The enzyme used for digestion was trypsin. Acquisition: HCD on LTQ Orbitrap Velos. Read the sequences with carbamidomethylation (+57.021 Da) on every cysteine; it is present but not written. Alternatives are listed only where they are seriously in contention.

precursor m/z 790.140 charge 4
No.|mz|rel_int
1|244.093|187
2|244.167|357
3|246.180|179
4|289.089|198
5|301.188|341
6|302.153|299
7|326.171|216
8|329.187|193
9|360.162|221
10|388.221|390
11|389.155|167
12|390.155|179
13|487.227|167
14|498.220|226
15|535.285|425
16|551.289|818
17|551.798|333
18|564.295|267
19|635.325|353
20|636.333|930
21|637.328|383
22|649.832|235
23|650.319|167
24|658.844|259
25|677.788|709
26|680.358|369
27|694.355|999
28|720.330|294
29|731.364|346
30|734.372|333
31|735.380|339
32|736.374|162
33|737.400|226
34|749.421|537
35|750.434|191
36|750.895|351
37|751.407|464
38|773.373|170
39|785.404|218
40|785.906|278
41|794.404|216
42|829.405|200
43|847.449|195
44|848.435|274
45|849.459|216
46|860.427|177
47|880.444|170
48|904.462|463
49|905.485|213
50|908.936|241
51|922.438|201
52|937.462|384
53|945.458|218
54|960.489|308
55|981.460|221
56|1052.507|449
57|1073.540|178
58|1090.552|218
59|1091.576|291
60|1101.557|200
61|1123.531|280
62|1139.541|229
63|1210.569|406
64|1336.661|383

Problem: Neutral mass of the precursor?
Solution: 3156.531 Da, from (m/z − 1.00728) × 4.

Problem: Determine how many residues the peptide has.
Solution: The peptide has 29 residues.

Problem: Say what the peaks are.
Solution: internal-DQ = 244.093; y2 = 244.167; y3 = 301.188; internal-GML = 302.153; y4 = 388.221; y5 = 535.285; b9^2 = 551.289; y6 = 636.333; b11-H2O^2 = 649.832; b11-NH3^2 = 650.319; b11^2 = 658.844; b12^2 = 694.355; y7 = 749.421; b13^2 = 750.895; b14-H2O^2 = 785.404; b14-NH3^2 = 785.906; b14^2 = 794.404; y8 = 880.444; b16-H2O^2 = 908.936; y10 = 1052.507; y11 = 1123.531; b21^2 = 1139.541; y12 = 1210.569

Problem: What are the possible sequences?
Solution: RYRLPSNVDQSALSCSLSADGMLTFSGPK, very strong, 99%